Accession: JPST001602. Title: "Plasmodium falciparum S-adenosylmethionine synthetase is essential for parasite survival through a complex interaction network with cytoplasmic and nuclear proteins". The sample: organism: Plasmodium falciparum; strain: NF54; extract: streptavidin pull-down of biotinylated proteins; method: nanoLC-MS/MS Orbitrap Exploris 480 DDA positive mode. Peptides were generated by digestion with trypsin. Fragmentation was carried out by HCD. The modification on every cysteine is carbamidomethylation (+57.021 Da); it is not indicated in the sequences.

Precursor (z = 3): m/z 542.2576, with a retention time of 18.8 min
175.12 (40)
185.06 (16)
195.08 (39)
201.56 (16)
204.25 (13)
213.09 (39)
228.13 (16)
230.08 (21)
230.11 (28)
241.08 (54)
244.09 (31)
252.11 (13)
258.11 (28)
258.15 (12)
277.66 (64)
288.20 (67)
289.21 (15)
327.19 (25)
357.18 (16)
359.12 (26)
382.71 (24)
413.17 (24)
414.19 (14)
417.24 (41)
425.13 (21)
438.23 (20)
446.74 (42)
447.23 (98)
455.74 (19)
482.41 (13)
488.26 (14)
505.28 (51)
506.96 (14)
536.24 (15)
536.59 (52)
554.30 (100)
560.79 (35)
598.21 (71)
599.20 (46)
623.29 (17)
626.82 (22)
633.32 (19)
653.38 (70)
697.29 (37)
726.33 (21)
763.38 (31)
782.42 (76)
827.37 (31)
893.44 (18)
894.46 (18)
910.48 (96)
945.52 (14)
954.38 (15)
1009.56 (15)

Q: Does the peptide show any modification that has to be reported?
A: No modifications to list.

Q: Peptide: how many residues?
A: 13 residues in total.

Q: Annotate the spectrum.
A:
175.12,y1
228.13,internal VQ
230.08,internal DN
230.11,a2
241.08,b2-NH3
244.09,internal NE
258.11,b2
277.66,y4++
288.20,y2
327.19,y5++
357.18,internal EVQ
359.12,internal EDN
382.71,y6-H2O++
417.24,y3
446.74,y7-H2O++
447.23,y7-NH3++
455.74,y7++
505.28,y8++
536.59,parent-NH3+++
554.30,y4
560.79,y9-H2O++
598.21,b5-H2O
599.20,b5-NH3
626.82,y10++
653.38,y5
697.29,b6-H2O
782.42,y6
893.44,y7-NH3
910.48,y7
954.38,b8-H2O

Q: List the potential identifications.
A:
  QEDNEVQEVHEIR (99%)

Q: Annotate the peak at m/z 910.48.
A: You are looking at y7 at m/z 910.48, which corresponds to the last 7 residues (QEVHEIR), charge 1+.

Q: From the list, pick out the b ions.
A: b2.